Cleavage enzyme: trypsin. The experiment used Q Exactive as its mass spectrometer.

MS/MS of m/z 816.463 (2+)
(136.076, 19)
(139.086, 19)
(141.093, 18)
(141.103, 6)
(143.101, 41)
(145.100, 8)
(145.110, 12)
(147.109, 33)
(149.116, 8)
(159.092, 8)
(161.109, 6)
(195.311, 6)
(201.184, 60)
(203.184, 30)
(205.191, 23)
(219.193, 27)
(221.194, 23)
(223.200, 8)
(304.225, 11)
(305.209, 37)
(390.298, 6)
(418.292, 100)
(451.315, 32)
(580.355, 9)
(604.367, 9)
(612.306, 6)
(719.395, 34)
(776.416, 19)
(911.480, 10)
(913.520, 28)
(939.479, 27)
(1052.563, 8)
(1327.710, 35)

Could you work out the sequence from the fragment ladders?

The neutral mass of the precursor (m/z 816.463, 2+) is 1630.911 Da.

Here is the y series, read from the C-terminus and starting from water plus a proton (19.018):
y1 451.315: +432.297 = K(+304.21)
y2 580.355: +129.040 = E
y(n) 913.520: +333.165 = tentatively F + W, order unknown
Between the last y ion and the whole peptide (MH+): 718.40 = a stretch that the mass alone does not identify

b-ion ladder, read starting at the N-terminus, from a single proton (1.007):
b1 418.292: +417.285 = L/I with the terminal +304.21
b2 604.367: +186.075 = W
b3 719.395: +115.028 = D
b4 776.416: +57.021 = G
b5 939.479: +163.063 = Y
b6 1052.563: +113.084 = L/I
Remaining mass between the last b ion and MH+ - H2O: 561.35 = tentatively E + K(+304.21), order unknown

With a calculated mass of 1630.918 Da, (+304.21)-LWDGYLEK(+304.21) is the matched peptide. Caveat: nothing in these steps tells L from I.

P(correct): 0.99
Peak identities:
ion	m/z
b1	418.292
intact tag	305.209
b3	719.395
y1	451.315
y5	913.520
b5	939.479
immonium Y	136.076
b4	776.416
a5	911.480
b2	604.367
y2	580.355
immonium W	159.092
b6	1052.563
a1	390.298